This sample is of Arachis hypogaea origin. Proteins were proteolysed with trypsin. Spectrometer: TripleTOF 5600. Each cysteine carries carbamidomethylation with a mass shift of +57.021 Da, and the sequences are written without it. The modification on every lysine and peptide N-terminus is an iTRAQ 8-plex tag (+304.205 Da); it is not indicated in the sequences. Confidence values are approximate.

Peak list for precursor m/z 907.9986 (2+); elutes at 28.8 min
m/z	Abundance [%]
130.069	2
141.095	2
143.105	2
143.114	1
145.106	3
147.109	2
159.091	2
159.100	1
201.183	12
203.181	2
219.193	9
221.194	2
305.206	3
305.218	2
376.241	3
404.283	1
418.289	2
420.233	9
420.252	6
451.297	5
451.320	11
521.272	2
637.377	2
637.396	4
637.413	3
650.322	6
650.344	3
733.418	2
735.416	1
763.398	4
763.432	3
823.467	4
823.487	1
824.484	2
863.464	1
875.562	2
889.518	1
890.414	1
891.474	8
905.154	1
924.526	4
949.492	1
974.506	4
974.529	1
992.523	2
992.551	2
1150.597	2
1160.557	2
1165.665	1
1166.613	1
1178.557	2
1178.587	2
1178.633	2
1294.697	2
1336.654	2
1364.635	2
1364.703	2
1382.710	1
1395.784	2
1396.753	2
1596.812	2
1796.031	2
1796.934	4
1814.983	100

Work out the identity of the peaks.
y1 +K = 451.320 | y2 +W = 637.396 | y3 +W = 823.467 | y4 +T = 924.526 | y6 +LQ = 1165.665 | y7 +E = 1294.697 | y8 +T = 1395.784 | b1 +D = 420.233 | b3 +TE = 650.322 | b5 +LQ = 891.474 | b6 +T = 992.523 | b7 +W = 1178.587 | b8 +W = 1364.703 | b6-H2O = 974.506 | a7 = 1150.597 | p = 1814.983 | imm W = 159.091

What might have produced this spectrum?
DTELQTWWK - firm, 99%

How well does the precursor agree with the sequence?
Calculation gives m/z 907.9985, hence an error of +0.1 ppm.